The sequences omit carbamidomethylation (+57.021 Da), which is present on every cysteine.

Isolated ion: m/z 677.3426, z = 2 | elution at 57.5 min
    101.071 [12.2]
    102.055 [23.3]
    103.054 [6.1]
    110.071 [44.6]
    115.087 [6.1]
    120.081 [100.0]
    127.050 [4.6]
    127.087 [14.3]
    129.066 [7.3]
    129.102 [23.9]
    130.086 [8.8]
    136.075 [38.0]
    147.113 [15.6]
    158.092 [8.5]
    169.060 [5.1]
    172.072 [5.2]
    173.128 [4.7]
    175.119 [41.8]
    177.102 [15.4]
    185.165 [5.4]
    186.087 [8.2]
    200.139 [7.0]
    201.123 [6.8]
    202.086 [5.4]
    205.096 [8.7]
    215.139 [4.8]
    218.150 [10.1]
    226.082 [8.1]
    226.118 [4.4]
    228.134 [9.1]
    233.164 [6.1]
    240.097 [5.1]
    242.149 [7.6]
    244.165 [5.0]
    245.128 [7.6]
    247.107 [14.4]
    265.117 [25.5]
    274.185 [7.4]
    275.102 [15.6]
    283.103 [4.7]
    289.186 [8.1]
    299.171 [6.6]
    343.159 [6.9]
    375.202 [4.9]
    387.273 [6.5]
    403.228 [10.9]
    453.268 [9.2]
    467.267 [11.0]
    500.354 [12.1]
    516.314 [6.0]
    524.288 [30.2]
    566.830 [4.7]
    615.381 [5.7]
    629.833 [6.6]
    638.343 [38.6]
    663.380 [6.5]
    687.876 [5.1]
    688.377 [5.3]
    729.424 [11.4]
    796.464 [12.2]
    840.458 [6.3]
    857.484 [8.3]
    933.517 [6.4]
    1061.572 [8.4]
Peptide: EYGFQNDILVR
Match confidence: 99%
Runners-up: none
Chemical formula: C61H92N16O19; Theoretical neutral mass: 1352.6725 Da; Precursor error: -1.3 ppm; Share of listed intensity explained: 42%; Residues whose order the peaks leave open: E1-Y2, G3-F4
Marked peaks: 101.071 imm. Q; 102.055 a1; 120.081 imm. F; 136.075 imm. Y; 158.092 y1-NH3; 175.119 y1; 265.117 a2; 274.185 y2; 275.102 b2-H2O; 343.159 int. NDI; 387.273 y3; 500.354 y4; 615.381 y5; 729.424 y6; 840.458 y7-NH3; 857.484 y7; 1061.572 y9

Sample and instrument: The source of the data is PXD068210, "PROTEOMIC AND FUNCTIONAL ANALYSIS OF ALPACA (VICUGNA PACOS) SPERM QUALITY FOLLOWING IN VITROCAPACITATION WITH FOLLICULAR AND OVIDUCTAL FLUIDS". The biological source of the sample is Vicugna pacos. Experimental condition: material: follicular fluid; time: preovulatory (7-9 mm follicles). Proteins were proteolysed with trypsin. The spectra come from Q Exactive, and fragmentation was by HCD.